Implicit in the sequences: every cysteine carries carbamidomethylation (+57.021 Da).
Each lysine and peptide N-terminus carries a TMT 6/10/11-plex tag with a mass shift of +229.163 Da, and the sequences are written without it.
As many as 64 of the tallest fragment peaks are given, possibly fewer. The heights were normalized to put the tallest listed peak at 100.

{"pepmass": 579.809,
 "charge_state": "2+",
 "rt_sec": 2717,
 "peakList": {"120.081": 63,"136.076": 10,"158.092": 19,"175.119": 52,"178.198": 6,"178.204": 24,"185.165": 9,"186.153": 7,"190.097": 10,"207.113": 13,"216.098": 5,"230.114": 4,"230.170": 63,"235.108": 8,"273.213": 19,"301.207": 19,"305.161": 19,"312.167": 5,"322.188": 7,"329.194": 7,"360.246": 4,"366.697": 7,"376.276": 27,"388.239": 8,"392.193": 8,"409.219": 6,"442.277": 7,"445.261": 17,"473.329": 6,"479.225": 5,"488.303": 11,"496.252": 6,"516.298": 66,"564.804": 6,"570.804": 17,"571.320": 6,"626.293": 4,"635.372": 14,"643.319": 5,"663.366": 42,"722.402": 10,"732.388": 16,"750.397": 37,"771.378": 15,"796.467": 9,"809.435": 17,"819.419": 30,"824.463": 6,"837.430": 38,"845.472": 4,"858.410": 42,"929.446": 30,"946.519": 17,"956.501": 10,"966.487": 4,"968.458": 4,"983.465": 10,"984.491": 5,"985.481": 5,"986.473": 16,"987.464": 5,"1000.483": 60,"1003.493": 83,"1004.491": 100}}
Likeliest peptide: ASGAFSSFR, 99%
Monoisotopic mass: 1157.6032 Da; From protein: Galectin-3-binding protein (Lgals3bp, Q07797); Position in protein: 554-562; Taxon: Mus musculus; Residues the ladder does not order: none
Fragment assignments:
ion	m/z
y1	175.119
y2	322.188
y3	409.219
y4	496.252
y5	643.319
y7	771.378
y8	858.410
b1	301.207
b2	388.239
b3	445.261
b4	516.298
b5	663.366
b6	750.397
b7	837.430
b8	984.491
y1-17	158.092
y2-17	305.161
y3-17	392.193
y4-17	479.225
y5-17	626.293
b6-18	732.388
b7-18	819.419
b8-18	966.487
a1	273.213
a2	360.246
a4	488.303
a5	635.372
a6	722.402
a7	809.435
a8	956.501
precursor-18^2	570.804
internal FS-28	207.113
internal SGA	216.098
internal FS	235.108
imm(F)	120.081
whole tag	230.170

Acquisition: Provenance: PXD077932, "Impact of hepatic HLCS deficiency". Sample: Mus musculus. Experimental condition: run type: fraction series; material: liver; genotype: Hlcs floxed; time: 24 h fasted; tmt mix: eGFP-injected control and iCre-injected Hlcs liver knockout; fraction: 3. Proteins were proteolysed with trypsin. Instrument and fragmentation method: Orbitrap Fusion Lumos, HCD.